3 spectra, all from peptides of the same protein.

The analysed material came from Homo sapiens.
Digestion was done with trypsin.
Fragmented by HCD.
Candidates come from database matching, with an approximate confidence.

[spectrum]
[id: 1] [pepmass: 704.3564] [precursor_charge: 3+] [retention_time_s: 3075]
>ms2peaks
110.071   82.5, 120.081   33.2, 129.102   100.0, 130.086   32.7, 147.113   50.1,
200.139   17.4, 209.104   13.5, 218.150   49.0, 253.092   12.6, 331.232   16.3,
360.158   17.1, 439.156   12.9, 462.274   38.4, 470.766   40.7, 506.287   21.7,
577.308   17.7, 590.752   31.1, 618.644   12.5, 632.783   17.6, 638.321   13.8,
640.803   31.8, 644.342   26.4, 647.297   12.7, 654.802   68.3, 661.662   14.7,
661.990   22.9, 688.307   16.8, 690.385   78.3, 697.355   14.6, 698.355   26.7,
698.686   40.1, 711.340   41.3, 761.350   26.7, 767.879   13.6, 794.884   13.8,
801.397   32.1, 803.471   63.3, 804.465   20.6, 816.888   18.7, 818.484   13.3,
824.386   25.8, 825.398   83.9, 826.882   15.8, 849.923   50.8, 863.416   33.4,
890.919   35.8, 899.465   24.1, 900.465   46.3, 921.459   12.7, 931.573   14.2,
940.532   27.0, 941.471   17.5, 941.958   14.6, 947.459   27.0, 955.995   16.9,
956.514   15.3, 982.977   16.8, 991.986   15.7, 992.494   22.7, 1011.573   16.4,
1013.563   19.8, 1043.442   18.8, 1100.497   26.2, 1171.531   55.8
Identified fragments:
147.113	y1
218.150	y2
331.232	y3
462.274	y4
577.308	y5
690.385	y6
803.471	y7
940.532	y8
470.766	y8^2
1011.573	y9
506.287	y9^2
644.342	y11^2
794.884	y14^2
863.416	y15^2
941.471	y17^2
991.986	y18^2
661.662	y18^3
638.321	b6
824.386	b8
1100.497	b10
1171.531	b11
654.802	b12^2
711.340	b13^2
767.879	b14^2
825.398	b15^2
890.919	b16^2
947.459	b17^2
982.977	b18^2
129.102	y1-18
130.086	y1-17
200.139	y2-18
816.888	b15-17^2
698.355	precursor-18^3
698.686	precursor-17^3
209.104	internal AH
253.092	internal HD
360.158	internal IDM
439.156	internal HDAD
110.071	imm(H)
120.081	imm(F)
992.494	y18^2 isotope
Possible peptides:
1. KTGVHDADFEAHIIDMLAK (confidence 99%)

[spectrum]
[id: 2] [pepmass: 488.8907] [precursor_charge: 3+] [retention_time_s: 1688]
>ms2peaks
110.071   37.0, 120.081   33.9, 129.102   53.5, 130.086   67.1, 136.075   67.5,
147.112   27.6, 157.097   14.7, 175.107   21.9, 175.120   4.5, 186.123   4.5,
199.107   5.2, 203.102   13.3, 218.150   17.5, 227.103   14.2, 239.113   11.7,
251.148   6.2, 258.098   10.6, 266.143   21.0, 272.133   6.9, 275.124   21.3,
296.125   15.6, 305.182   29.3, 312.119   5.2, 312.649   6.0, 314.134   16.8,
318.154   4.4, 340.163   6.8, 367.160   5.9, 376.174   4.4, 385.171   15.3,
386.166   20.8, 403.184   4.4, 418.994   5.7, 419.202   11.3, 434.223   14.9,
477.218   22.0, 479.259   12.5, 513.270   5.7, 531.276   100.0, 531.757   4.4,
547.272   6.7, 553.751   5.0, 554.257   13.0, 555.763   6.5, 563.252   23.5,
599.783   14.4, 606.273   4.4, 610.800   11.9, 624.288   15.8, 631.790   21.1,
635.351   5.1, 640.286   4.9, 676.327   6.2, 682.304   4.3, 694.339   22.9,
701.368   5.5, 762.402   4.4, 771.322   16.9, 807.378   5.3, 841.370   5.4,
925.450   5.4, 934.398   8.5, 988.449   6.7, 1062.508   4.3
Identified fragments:
147.112	y1
218.150	y2
305.182	y3
434.223	y4
531.276	y5
266.143	y5^2
694.339	y6
841.370	y7
988.449	y8
563.252	y9^2
631.790	y10^2
682.304	y11^2
203.102	b2
340.163	b3
477.218	b4
239.113	b4^2
624.288	b5
312.649	b5^2
771.322	b6
386.166	b6^2
129.102	y1-18
130.086	y1-17
513.270	y5-18
676.327	y6-18
599.783	y10-64^2
606.273	b5-18
175.107	a2
199.107	internal PE-28
227.103	internal PE
275.124	internal HH
296.125	internal PES-18
314.134	internal PES
376.174	internal THH
385.171	internal PESA
110.071	imm(H)
120.081	imm(F)
136.075	imm(Y)
Possible peptides:
1. TTHHFM[+15.9949]YPESAK (confidence 99%)

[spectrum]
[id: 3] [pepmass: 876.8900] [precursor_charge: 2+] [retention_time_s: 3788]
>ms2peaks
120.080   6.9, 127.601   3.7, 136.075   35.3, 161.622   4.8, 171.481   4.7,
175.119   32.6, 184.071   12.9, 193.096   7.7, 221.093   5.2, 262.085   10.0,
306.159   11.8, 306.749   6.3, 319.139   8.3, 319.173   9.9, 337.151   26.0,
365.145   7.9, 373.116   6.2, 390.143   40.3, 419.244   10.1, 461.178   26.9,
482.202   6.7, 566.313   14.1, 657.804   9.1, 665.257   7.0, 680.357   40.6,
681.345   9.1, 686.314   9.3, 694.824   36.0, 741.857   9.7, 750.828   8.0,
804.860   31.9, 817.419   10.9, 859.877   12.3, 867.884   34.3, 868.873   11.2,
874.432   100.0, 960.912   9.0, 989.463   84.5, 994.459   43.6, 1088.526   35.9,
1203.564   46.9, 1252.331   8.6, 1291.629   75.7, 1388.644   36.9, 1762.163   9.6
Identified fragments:
175.119	y1
306.159	y2
419.244	y3
566.313	y4
680.357	y5
817.419	y6
874.432	y7
989.463	y8
1088.526	y9
1203.564	y10
1388.644	y12
694.824	y12^2
804.860	y14^2
365.145	b4
665.257	b7
657.804	y11-17^2
686.314	y12-17^2
184.071	b3-18
337.151	a4
867.884	precursor-18^2
193.096	internal GY-28
221.093	internal GY
120.080	imm(F)
136.075	imm(Y)
Possible peptides:
1. GSGYGQDVDGHNFIMR (confidence 99%)

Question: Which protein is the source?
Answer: CMP-N-acetylneuraminate-beta-galactosamide-alpha-2,3-sialyltransferase 2 (ST3GAL2, Q16842).

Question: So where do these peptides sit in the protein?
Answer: GSGYGQDVDGHNFIMR (163-178), TTHHFMYPESAK (195-206), KTGVHDADFEAHIIDMLAK (322-340).

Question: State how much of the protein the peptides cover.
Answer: In residues: 47 of 350, or 13%.